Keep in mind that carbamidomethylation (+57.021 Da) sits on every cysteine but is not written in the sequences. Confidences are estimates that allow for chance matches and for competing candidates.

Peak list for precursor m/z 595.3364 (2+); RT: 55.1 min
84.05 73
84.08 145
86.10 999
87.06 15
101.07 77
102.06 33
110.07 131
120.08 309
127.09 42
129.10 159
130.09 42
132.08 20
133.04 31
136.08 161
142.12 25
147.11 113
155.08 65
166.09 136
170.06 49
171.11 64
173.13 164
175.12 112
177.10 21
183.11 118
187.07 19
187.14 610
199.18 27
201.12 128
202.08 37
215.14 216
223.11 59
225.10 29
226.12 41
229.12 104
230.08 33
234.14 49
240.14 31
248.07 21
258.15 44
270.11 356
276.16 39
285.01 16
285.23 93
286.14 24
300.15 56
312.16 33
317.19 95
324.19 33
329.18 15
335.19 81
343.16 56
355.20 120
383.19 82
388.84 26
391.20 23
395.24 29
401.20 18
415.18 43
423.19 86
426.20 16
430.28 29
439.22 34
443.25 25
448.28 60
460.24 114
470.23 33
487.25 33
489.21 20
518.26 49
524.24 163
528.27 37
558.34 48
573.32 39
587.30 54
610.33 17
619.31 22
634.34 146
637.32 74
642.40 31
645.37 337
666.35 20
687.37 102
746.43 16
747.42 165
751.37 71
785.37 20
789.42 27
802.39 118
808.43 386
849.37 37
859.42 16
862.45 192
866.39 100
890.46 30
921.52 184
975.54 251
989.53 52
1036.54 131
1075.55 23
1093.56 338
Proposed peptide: TIIDIGEITSK (prob. 99%)
Mods: none
Formula: C52H92N12O19
Calculated monoisotopic mass: 1188.6602 Da
Error: -1.6 ppm
Intensity explained: 37%
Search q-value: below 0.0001
Measured neutral mass: 1188.658 Da
Fragment ions: Imm-E-H2O at 84.05; Imm-K-NH3 at 84.08; Imm-L/I at 86.10; Imm-E at 102.06; y1-H2O at 129.10; y1-NH3 at 130.09; y1 at 147.11; a2 at 187.14; b2 at 215.14; y2 at 234.14; internal DIG at 286.14; internal IGE at 300.15; y3 at 335.19; internal GEIT at 401.20; internal DIGE at 415.18; b4 at 443.25; y4 at 448.28; y6 at 634.34; y7 at 747.42; y8 at 862.45; y9 at 975.54

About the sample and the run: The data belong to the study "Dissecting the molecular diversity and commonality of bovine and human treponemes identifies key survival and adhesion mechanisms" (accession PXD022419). Proteolysis was carried out with trypsin. Which instrument? Q Exactive.